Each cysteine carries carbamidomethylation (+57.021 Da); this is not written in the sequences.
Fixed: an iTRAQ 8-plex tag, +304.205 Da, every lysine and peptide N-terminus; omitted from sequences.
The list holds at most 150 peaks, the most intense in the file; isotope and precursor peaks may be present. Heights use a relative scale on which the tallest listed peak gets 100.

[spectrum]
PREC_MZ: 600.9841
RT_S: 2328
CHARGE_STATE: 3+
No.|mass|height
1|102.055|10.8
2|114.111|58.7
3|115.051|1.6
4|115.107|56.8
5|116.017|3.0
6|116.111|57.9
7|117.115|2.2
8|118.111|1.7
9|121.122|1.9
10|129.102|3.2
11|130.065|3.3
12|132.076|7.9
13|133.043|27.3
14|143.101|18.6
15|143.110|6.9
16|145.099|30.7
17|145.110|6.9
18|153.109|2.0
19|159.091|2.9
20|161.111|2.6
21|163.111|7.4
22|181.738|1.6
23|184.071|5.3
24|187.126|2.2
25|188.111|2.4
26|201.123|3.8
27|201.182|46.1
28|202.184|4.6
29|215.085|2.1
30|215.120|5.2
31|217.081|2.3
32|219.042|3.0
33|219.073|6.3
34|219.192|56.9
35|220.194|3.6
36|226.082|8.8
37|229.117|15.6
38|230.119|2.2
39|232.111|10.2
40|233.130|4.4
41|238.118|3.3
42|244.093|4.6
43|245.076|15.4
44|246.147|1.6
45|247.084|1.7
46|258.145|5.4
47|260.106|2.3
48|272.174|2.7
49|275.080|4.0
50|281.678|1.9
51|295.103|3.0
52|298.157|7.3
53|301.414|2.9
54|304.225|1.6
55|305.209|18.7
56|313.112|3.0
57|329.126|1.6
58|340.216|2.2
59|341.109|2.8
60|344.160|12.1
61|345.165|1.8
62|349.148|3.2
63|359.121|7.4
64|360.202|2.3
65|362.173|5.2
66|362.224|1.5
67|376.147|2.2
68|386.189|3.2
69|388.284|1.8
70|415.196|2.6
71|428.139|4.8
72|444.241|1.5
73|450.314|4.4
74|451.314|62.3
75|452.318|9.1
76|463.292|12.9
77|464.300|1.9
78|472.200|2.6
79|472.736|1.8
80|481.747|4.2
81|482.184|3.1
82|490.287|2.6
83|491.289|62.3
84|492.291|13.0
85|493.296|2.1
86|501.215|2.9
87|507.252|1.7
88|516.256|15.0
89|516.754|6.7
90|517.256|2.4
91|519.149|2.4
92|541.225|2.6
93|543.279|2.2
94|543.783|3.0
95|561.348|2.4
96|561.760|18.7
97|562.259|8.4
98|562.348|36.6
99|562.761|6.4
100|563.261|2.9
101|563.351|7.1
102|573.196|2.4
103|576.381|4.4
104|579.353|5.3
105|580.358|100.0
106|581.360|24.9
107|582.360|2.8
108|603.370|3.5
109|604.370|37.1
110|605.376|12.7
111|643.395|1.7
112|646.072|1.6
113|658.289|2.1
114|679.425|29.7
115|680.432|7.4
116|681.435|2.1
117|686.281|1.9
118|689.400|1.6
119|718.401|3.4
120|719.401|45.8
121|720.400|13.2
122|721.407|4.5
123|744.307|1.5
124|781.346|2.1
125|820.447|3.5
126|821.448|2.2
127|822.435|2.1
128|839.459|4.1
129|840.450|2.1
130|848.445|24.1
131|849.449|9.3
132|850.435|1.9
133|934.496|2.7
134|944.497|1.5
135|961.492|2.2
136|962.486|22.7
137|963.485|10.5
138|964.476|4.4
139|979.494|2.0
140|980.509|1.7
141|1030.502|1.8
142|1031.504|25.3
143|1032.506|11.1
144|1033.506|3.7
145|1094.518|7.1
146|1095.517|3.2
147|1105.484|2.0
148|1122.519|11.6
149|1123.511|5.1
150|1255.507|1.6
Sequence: WLDENCVEK
Match probability: 0.99
Runners-up: n/a
Mods: only the fixed ones; Formula: C65[13C]14H125N19[15N]2O24S; Theoretical neutral mass: 1799.9337 Da; Mass error: -1.8 ppm; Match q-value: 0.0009; Stretches of unproven order: none
Assignments: y1 (451.314), y2 (580.358), y3 (679.425), y3^2 (340.216), y4 (839.459), b1 (491.289), b2 (604.370), b3 (719.401), b4 (848.445), b5 (962.486), b6 (1122.519), y2-H2O (562.348), y2-H2O^2 (281.678), y4-H2O (821.448), y4-NH3 (822.435), b6-NH3 (1105.484), a1 (463.292), a2 (576.381), a4 (820.447), a6 (1094.518), internal-LD-CO (201.123), internal-DE-CO (217.081), internal-EN-H2O (226.082), internal-LD (229.117), internal-CV-CO (232.111), internal-EN (244.093), internal-DE (245.076), internal-NC-CO (247.084), internal-CV (260.106), internal-NC (275.080), internal-LDEN (472.200), internal-DENC (519.149), imm. E (102.055), imm. C(cam) (133.043), imm. W (159.091), intact tag (305.209), tag reporter (114.111), tag reporter (115.107), tag reporter (116.111), tag reporter (117.115), tag reporter (118.111), tag reporter (121.122), internal-LD iso1 (230.119), y1 iso1 (452.318), b1 iso1 (492.291), b1 iso2 (493.296), y2-H2O iso1 (563.351), y2 iso1 (581.360), y2 iso2 (582.360), b2 iso1 (605.376), y3 iso1 (680.432), y3 iso2 (681.435), b3 iso1 (720.400), b3 iso2 (721.407), b4 iso1 (849.449), b5 iso1 (963.485), a6 iso1 (1095.517)

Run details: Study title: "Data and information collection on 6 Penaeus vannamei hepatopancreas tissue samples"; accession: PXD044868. Sample organism: Penaeus vannamei. Sample conditions: material: hepatopancreas; treatment: white spot syndrome virus infection; time: 12 h post infection. Proteins were digested with trypsin. Acquired on Q Exactive HF.